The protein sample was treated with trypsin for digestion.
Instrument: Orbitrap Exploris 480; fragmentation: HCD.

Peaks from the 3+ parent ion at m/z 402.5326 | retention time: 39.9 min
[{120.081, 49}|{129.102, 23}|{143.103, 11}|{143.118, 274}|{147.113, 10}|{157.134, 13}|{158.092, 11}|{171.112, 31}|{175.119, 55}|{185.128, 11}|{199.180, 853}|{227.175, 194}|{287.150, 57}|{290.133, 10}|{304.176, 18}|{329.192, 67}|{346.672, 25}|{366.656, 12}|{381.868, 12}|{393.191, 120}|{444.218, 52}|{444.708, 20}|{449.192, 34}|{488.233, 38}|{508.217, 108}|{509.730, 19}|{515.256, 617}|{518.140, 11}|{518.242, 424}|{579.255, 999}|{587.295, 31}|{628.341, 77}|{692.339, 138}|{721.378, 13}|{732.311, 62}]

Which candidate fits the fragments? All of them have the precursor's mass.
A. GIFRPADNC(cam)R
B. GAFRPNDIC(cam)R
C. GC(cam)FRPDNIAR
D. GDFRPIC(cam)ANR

A fits best. b and y ions matched: 7 for A, 1 for B, 1 for C and 1 for D.

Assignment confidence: confident
Explained peaks:
imm(F) 120.081
a2 143.118
y1-NH3 158.092
b2 171.112
y1 175.119
y6++ 366.656
y7++ 444.708
y3 449.192
y8-NH3++ 509.730
y8++ 518.242
y6 732.311
Likely co-fragmented peptide: LIADAM(ox)R, charge 2, m/z 403.22; its peaks: b2 227.175, y3 393.191, y4 508.217, y5 579.255, y6 692.339